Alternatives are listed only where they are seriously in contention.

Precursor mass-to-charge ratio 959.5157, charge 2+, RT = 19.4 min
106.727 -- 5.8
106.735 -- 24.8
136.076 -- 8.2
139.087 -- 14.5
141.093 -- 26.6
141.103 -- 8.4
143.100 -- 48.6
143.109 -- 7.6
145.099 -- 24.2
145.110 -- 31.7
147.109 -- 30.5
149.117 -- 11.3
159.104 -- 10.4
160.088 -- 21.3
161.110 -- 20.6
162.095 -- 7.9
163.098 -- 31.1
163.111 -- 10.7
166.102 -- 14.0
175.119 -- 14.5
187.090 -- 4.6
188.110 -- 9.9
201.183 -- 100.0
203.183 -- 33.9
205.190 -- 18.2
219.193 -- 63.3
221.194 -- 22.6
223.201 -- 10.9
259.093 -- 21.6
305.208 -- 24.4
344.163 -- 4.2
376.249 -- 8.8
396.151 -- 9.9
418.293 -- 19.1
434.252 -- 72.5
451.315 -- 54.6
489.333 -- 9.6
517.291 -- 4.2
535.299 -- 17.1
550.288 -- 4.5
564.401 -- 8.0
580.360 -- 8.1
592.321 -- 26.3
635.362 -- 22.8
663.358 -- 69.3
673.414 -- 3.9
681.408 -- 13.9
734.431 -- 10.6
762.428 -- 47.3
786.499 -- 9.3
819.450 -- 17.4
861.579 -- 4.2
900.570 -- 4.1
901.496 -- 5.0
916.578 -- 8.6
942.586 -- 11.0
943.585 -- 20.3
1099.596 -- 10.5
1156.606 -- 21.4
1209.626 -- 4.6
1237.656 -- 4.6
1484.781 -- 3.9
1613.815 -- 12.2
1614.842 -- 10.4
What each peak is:
b1	434.252
b4	663.358
y1	451.315
b5	762.428
b3	592.321
a4	635.362
y8	1156.606
b6	819.450
b2	535.299
y3	681.408
a5	734.431
y7	1099.596
imm(Y)	136.076
y2	580.360
y5	901.496
b2-H2O	517.291
y12	1484.781
Call: [iTRAQ8plex]-ETGAVGPTGYTEK[iTRAQ8plex], probability 99%
Chemical formula: C70[13C]14H136N20[15N]2O28 | Calculated mass: 1917.0305 Da | Precursor mass error: -7.1 ppm | Share of listed intensity explained: 33% | Backbone bonds with an ion: 10 of 12 | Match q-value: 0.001 | Organism: Microcystis aeruginosa | Measured neutral mass: 1917.017 Da

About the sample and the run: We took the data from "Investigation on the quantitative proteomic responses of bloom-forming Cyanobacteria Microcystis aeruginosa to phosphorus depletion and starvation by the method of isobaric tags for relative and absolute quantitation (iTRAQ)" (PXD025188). Origin (species): Microcystis aeruginosa. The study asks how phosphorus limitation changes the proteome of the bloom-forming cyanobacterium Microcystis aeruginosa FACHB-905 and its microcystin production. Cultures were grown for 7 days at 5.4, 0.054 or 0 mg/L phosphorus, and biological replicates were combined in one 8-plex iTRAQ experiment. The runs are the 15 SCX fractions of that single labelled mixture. Sample details: strain: FACHB-905; material: cells; medium: BG-11 with varied phosphorus; time: 7 days; mixed conditions: phosphorus 5.4 mg/L (2 replicates), 0.054 mg/L (3 replicates), 0 mg/L (3 replicates); fraction: SCX fraction 6. Protein cleavage by trypsin. Acquisition: HCD on Q Exactive HF.